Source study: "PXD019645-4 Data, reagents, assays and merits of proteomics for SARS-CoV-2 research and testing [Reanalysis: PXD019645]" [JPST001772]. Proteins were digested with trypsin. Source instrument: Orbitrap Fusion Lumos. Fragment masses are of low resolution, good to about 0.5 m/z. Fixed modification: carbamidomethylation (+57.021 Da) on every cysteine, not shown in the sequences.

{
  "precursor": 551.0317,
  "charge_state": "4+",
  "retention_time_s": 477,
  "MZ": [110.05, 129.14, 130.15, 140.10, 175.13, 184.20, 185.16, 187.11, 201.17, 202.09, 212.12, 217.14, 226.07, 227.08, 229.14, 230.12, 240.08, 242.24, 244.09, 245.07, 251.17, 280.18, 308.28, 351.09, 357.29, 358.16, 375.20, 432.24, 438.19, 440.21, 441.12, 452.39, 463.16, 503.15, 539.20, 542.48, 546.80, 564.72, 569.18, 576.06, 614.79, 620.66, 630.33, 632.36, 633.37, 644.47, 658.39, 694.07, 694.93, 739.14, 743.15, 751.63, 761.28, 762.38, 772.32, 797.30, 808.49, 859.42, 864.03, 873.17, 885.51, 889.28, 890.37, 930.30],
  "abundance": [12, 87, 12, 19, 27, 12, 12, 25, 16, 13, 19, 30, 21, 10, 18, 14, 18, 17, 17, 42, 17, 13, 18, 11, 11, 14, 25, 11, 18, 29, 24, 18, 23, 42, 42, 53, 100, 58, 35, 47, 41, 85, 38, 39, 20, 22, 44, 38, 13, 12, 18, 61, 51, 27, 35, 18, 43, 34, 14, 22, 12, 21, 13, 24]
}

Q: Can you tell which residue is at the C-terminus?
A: R, that is, arginine.

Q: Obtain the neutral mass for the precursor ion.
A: Using (m/z − 1.00728) × 4, the mass is 2200.098 Da.

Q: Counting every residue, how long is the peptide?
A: The peptide is 18 residues long.

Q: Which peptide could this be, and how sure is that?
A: QTLDELDKLQQKEEQAER
Confidence: near certain

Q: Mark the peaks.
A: 175.13 = y1 | 375.20 = y3 | 503.15 = y4 | 632.36 = y5 | 761.28 = y6 | 889.28 = y7 | 694.07 = y11 2+ | 751.63 = y12 2+ | 539.20 = y13 3+ | 930.30 = y15 2+ | 620.66 = y15 3+ | 658.39 = y16 3+ | 358.16 = y3-NH3 | 212.12 = b2-H2O | 440.21 = b4-H2O | 797.30 = b7-H2O | 546.80 = parent-H2O 4+ | 633.37 = y5 M+1 | 762.38 = y6 M+1 | 890.37 = y7 M+1

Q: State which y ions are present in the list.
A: y1, y3, y4, y5, y6, y7, y11, y12, y13, y15 and y16.

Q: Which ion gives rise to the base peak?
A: The ion observed at m/z 546.80 is parent-H2O 4+. It represents the whole peptide after loss of water.

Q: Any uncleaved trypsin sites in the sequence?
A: Yes; the enzyme missed 2, after K8 and K12.

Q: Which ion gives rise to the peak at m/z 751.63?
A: Assignment for m/z 751.63: y12 2+, i.e. the last 12 residues (DKLQQKEEQAER), charge 2+.